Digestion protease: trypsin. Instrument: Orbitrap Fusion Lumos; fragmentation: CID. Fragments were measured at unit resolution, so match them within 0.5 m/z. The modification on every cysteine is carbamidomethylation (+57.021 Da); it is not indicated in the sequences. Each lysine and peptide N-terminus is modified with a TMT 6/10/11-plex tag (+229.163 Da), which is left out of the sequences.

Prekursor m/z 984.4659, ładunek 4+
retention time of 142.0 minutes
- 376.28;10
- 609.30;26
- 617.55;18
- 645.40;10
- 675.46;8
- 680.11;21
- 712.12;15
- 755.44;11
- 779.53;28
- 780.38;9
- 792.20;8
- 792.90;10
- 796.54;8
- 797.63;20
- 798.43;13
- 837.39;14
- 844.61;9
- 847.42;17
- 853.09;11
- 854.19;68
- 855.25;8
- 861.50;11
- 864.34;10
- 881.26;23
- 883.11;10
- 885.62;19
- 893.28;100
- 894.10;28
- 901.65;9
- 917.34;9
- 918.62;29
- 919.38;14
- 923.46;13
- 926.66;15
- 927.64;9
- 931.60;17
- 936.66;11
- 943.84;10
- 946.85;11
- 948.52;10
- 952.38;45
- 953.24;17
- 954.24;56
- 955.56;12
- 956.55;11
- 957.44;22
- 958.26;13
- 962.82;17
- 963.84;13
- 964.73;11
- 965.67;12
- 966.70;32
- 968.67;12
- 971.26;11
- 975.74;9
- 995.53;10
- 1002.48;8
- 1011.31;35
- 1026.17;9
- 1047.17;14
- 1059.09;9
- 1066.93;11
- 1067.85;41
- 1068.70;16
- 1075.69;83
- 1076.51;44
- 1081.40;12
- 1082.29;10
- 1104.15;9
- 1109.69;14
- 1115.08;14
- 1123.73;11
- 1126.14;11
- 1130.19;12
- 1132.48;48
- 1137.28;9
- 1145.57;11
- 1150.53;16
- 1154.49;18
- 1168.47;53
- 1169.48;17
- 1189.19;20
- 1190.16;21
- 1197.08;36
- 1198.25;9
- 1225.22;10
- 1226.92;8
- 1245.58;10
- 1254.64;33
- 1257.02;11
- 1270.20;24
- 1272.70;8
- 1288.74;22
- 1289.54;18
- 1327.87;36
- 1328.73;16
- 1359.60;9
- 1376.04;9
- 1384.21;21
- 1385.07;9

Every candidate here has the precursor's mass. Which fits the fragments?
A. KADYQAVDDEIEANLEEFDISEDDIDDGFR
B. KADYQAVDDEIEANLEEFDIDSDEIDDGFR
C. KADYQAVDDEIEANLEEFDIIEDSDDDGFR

KADYQAVDDEIEANLEEFDISEDDIDDGFR, option A. Ion types: b and y; matched: 22 for A, 20 for B and 20 for C.

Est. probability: 99%
Peak annotations:
| m/z | ion |
|---|---|
| 854.19 | b11++ |
| 954.24 | b13++ |
| 1168.47 | y10 |
| 1132.48 | b16++ |
| 952.38 | y8 |
| 1067.85 | b15++ |
| 1327.87 | b19++ |
| 1197.08 | b17++ |
| 1011.31 | b14++ |
| 918.62 | b12++ or b4-H2O |
| 609.30 | y5 |
| 1270.20 | b18++ |
| 1384.21 | b20++ |
| 797.63 | b10++ |
| 1169.48 | y10 iso1 |
| 953.24 | y8 iso1 |
| 1115.08 | y19++ |
| 837.39 | y7 |
| 1081.40 | y9 |
| 755.44 | b3-H2O |
| 936.66 | b4 |
| 1082.29 | y9 iso1 |
| 901.65 | y15++ |
| 675.46 | b8++ |